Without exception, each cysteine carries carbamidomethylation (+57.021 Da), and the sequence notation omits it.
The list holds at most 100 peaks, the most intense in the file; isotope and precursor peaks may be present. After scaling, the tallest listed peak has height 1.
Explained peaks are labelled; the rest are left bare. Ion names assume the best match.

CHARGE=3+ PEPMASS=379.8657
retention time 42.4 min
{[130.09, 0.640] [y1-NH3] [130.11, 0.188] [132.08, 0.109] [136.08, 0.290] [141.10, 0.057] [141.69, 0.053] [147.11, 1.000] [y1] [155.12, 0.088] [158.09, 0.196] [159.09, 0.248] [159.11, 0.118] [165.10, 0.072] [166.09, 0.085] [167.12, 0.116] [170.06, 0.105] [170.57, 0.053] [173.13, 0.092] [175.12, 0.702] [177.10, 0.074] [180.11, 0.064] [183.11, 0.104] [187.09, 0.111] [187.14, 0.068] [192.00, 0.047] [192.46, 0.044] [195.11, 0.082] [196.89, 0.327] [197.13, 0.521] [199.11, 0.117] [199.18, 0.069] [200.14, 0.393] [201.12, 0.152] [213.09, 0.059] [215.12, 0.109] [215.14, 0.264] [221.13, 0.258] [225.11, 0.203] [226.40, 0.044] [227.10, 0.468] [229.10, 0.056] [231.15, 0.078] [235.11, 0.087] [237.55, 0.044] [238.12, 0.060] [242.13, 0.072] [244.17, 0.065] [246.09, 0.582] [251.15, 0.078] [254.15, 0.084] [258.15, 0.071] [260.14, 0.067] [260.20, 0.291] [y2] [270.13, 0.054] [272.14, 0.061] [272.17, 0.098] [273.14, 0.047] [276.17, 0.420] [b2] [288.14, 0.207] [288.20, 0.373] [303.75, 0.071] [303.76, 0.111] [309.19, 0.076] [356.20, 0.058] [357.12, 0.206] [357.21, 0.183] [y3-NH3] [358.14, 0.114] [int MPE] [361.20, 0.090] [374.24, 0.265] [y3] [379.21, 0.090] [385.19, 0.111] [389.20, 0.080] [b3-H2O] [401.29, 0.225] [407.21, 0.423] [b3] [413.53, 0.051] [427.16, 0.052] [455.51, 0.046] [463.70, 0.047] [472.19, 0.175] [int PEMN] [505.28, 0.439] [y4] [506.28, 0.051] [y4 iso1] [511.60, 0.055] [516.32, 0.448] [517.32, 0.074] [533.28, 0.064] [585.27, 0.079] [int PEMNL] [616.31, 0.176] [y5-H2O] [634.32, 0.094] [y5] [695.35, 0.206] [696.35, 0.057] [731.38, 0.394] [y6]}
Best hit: FKMPEMNLK
Reliability: 50%
Next best: FKMPEMNIK, probability 50%
These differ only by I and L, which have the same mass.
Measured neutral mass: 1136.575 Da

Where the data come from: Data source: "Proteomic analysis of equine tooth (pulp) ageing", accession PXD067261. Sample from Equus caballus. Conditions of this sample: material: dental pulp of cheek tooth; extract: guanidine hydrochloride extract. The digest was prepared with trypsin. The experiment used Q Exactive HF as its mass spectrometer.